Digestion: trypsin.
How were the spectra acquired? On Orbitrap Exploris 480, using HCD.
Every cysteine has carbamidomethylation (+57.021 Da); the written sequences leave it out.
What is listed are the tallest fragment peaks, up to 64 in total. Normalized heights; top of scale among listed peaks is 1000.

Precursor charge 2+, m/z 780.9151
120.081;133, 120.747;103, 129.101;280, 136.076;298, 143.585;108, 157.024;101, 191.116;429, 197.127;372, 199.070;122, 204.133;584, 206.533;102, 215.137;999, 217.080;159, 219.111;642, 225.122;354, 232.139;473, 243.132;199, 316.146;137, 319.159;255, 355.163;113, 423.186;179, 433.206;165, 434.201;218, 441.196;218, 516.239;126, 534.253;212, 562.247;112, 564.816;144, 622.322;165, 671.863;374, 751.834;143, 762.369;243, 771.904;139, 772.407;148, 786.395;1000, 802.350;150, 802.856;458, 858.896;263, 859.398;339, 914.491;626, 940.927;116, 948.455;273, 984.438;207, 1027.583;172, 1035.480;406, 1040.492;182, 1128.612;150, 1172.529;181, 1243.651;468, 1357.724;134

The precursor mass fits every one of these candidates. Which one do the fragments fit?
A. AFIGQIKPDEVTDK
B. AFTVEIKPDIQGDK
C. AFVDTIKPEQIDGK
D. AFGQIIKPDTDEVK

C, peptide AFVDTIKPEQIDGK.

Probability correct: 0.99
Explained peaks: y2 +GK (204.133), y3 +D (319.159), y7 (786.395), y8 +K (914.491), y9 +I (1027.583), y10 +T (1128.612), y10(2+) (564.816), y11 +D (1243.651), y11(2+) (622.322), y12(2+) +V (671.863), b2 +AF (219.111), b4 +VD (433.206), b5 +T (534.253), y1-18 (129.101), b5-18 (516.239), a2 (191.116), precursor-18(2+) (771.904), precursor-17(2+) (772.407), int. TI-18 (197.127), int. DT-18 (199.070), int. TI (215.137), int. DT (217.080), int. VDT (316.146), immonium F (120.081)